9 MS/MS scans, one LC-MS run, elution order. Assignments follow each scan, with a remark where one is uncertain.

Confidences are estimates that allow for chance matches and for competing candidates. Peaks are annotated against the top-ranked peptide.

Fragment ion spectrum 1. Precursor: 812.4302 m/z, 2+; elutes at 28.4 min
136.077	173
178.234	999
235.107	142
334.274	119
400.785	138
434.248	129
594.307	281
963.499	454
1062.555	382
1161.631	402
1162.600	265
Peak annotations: 963.499 y11 | 1062.555 y12 +V | 1161.631 y13 +V | 235.107 b2 +YA | 1162.600 b13 | 136.077 Imm-Y
Best hit: YAAGVVVGTASSVGASAR picked at isotope +1
Estimated probability: 90%
Competing matches: -
Formula: C69H115N21O24 | Calculated monoisotopic mass: 1621.8424 Da | Bonds covered: 5 of 17 | Protein match: Uncharacterized protein (I4F81_005234, A0ACC3BX93) | Stretches of unproven order: Y1-A2, A3-V5, G8-V13, G14-R18

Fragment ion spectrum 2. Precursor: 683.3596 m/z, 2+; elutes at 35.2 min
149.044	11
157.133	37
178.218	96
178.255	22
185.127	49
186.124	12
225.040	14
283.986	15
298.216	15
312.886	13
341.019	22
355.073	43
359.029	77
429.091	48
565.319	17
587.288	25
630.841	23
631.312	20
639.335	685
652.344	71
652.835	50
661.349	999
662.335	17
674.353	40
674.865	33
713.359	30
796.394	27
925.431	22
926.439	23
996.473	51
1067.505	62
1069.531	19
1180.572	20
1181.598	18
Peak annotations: 796.394 y6 | 925.431 y7 +E | 996.473 y8 +A | 1067.505 y9 +A | 1180.572 y10 +L | 185.127 b2 +AL | 298.216 b3 +L | 157.133 a2 | 674.353 prec-NH3^2+ | 926.439 y7 isotope
Best hit: ALLAAEEEYVTR picked at isotope +1
Estimated probability: 85%
Competing matches: another sequence or form, probability 15%
Formula: C60H97N15O21 | Calculated monoisotopic mass: 1363.6983 Da | Bonds covered: 5 of 11 | Protein match: Uncharacterized protein (I4F81_004965, A0ACC3BXH9) | Stretches of unproven order: A1-L2, E7-R12

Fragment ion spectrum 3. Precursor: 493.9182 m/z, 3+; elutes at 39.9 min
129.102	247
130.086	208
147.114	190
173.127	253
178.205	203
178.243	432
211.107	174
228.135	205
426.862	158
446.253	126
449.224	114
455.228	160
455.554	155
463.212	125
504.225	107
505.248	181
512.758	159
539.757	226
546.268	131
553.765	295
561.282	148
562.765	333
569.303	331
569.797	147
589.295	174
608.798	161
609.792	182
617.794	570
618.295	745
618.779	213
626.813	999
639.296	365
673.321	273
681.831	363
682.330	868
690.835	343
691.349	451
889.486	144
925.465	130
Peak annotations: 147.114 y1 +K | 446.253 y4 +GIE | 463.212 y8^2+ | 512.758 y9^2+ +V | 569.303 y10^2+ +I | 626.813 y11^2+ +D | 690.835 y12^2+ +Q | 228.135 b2 +VQ | 129.102 y1-H2O | 130.086 y1-NH3 | 617.794 y11-H2O^2+ | 618.295 y11-NH3^2+ | 681.831 y12-H2O^2+ | 682.330 y12-NH3^2+ | 211.107 b2-NH3
Best hit: VQDIVAEQLGIEK with a calcium ion in place of two protons (+37.947 Da) (unlocalised)
Estimated probability: 90%
Competing matches: -

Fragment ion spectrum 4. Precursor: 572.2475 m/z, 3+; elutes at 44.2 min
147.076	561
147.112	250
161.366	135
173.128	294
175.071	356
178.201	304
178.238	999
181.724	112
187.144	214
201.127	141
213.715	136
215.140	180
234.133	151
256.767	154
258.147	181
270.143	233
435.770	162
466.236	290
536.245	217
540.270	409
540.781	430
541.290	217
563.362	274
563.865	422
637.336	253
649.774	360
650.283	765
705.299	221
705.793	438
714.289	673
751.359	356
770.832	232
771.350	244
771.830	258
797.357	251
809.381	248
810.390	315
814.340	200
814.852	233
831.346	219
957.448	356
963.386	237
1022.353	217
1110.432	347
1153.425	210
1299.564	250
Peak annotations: nothing assigned
Best hit: no peptide assigned

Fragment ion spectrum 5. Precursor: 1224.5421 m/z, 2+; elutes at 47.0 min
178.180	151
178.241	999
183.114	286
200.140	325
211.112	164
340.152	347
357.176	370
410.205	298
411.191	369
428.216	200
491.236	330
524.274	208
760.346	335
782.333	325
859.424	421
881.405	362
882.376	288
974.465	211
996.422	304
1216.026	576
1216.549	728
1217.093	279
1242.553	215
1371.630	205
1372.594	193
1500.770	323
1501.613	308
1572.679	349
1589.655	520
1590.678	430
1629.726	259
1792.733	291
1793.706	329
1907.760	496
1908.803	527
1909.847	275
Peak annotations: 491.236 y4 | 760.346 y7 +GPD | 859.424 y8 +V | 996.422 y9 +D[Cation:Na] | 1242.553 y11 +FV | 1371.630 y12 +E | 1792.733 y15 +YEE | 1907.760 y16 +D | 357.176 b3 +QVE | 428.216 b4 +A | 1589.655 b13 | 340.152 b3-NH3 | 410.205 b4-H2O | 411.191 b4-NH3 | 524.274 b5-NH3 | 200.140 a2 | 1216.026 prec-NH3^2+
Best hit: QVEAIDYEEEFVDVGPDSQEK with a sodium ion in place of a proton (+21.982 Da) (unlocalised)
Estimated probability: 90%
Competing matches: -
Protein match: Uncharacterized protein (I4F81_010066, A0ACC3CC76)

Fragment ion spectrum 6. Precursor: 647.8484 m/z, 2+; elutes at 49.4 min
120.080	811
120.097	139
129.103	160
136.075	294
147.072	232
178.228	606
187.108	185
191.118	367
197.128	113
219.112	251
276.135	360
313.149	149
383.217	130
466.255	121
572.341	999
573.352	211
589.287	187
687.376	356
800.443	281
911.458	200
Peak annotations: 572.341 y5 | 687.376 y6 +D | 800.443 y7 +L | 219.112 b2 +AF | 129.103 y1-H2O | 191.118 a2 | 276.135 int FQ | 313.149 int PSQ | 120.080 Imm-F
Best hit: AFFQLDPSQLK picked at isotope +1
Estimated probability: 90%
Competing matches: -
Formula: C61H92N14O17 | Calculated monoisotopic mass: 1292.6765 Da | Bonds covered: 4 of 10 | Protein match: Uncharacterized protein (I4F81_012068, A0ACC3CHB7) | Stretches of unproven order: A1-F2, F3-Q4, P7-K11

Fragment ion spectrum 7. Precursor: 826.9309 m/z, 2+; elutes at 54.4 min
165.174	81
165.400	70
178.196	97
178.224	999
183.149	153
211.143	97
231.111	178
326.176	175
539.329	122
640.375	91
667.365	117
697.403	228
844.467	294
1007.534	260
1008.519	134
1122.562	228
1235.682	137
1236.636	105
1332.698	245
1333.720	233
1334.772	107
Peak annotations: 539.329 y5 | 640.375 y6 +T | 697.403 y7 +G | 844.467 y8 +F | 1007.534 y9 +Y | 1122.562 y10 +D | 1332.698 y12 +PL | 231.111 b2-H2O
Best hit: FTAPLDYFGTPGLPR picked at isotope +1
Estimated probability: 99%
Competing matches: -
Formula: C79H114N18O21 | Calculated monoisotopic mass: 1650.8406 Da | Bonds covered: 7 of 14 | Protein match: Uncharacterized protein (I4F81_009069, A0ACC3C9V5) | Stretches of unproven order: F1-A3, P4-L5, P11-R15

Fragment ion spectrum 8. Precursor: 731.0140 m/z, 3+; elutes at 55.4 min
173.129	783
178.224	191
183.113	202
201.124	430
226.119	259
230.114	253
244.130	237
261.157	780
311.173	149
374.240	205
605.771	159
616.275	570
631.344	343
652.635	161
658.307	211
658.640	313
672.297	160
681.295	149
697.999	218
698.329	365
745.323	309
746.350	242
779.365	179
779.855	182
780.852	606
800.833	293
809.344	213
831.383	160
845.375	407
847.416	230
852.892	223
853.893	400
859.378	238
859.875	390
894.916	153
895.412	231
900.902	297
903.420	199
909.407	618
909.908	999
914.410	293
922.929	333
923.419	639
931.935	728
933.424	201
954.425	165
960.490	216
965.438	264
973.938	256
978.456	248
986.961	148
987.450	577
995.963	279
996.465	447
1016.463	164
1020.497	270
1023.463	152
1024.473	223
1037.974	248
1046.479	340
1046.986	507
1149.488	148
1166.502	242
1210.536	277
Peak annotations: 261.157 y2 +NK | 374.240 y3 +I | 631.344 y5 +EQ | 847.416 y7 +TD | 960.490 y8 +L | 1210.536 y10 +PD[Cation:Ca] | 605.771 y10^2+ | 779.365 y13^2+ +SFL | 852.892 y14^2+ +F | 903.420 y15^2+ +T | 931.935 y16^2+ +G | 995.963 y17^2+ +Q | 1046.479 y18^2+ +T | 201.124 b2 +VT | 244.130 y2-NH3 | 894.916 y15-NH3^2+ | 922.929 y16-H2O^2+ | 923.419 y16-NH3^2+ | 986.961 y17-H2O^2+ | 987.450 y17-NH3^2+ | 1037.974 y18-NH3^2+ | 183.113 b2-H2O | 311.173 b3-H2O | 173.129 a2 | 230.114 int TQ | 895.412 y15-NH3^2+ isotope | 996.465 y17^2+ isotope | 1046.986 y18^2+ isotope
Best hit: VTQGTFSFLPDLTDEQINK and a calcium ion in place of two protons (+37.947 Da), position not fixed by the fragments
Estimated probability: 90%
Competing matches: -

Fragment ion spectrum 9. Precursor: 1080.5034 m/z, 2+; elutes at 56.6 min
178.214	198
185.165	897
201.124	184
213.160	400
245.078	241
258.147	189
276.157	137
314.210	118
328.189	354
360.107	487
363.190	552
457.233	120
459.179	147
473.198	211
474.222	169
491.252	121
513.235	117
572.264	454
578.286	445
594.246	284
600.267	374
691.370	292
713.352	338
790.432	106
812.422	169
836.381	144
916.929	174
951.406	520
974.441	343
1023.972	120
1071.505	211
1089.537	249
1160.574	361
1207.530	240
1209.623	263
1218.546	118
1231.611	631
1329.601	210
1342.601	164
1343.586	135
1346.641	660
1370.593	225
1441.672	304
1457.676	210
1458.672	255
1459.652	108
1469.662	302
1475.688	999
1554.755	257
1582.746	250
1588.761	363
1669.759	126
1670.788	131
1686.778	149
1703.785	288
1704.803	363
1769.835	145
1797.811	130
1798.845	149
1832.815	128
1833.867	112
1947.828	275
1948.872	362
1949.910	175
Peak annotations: 276.157 y2 +EK | 363.190 y3 +S | 491.252 y4 +Q | 578.286 y5 +S | 691.370 y6 +L | 790.432 y7 +V | 1209.623 y11 | 1475.688 y13 +E[Cation:Na]D | 1588.761 y14 +I | 1703.785 y15 +D | 1832.815 y16 +E | 916.929 y16^2+ | 1947.828 y17 +D | 974.441 y17^2+ | 1023.972 y18^2+ +V | 213.160 b2 +LV | 328.189 b3 +D | 457.233 b4 +E | 572.264 b5 +D | 836.381 b7 +IE[Cation:Na] | 951.406 b8 +D | 1207.530 b11 +AAN | 1370.593 b12 +Y | 1469.662 b13 +V | 1582.746 b14 +L | 1669.759 b15 +S | 1797.811 b16 +Q | 258.147 y2-H2O | 474.222 y4-NH3 | 1457.676 y13-H2O | 1458.672 y13-NH3 | 1686.778 y15-NH3 | 185.165 a2 | 1342.601 a12 | 1554.755 a14 | 1769.835 a16 | 1071.505 prec-H2O^2+ | 201.124 int LS | 245.078 int DE | 360.107 int DED | 459.179 int VDED | 1704.803 y15 isotope
Best hit: LVDEDIEDAANYVLSQSEK with a sodium ion in place of a proton (+21.982 Da); the site is not settled
Estimated probability: 90%
Competing matches: -

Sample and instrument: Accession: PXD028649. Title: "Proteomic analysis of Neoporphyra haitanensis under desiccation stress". Sample from Pyropia haitanensis. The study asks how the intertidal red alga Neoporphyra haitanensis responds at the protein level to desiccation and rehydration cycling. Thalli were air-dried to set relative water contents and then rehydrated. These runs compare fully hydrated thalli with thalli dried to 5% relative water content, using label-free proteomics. The sample: material: thalli; treatment: hydrated (control). The protein sample was treated with trypsin for digestion. Which instrument and fragmentation? Orbitrap Fusion Lumos and HCD.